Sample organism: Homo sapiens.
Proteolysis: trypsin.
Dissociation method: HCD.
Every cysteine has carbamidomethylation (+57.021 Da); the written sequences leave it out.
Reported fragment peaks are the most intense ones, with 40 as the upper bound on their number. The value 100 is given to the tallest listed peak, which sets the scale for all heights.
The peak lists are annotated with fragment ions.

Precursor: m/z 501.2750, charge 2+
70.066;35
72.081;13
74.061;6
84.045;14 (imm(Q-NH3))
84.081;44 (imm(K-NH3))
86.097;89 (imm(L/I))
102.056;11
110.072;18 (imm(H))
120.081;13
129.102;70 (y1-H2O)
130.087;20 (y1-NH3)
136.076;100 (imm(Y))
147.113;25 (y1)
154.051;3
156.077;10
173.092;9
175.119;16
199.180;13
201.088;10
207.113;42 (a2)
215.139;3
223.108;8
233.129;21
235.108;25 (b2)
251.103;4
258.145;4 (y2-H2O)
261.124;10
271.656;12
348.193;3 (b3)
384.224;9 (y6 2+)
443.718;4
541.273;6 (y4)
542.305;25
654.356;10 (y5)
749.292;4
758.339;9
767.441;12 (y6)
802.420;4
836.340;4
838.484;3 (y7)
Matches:
#1 YALIQHQ(+0.98)K (prob. 55%)
#2 YALIQ(+0.98)HQK (prob. 40%)
The peaks do not settle the modification site.
Neutral mass: 1000.535 Da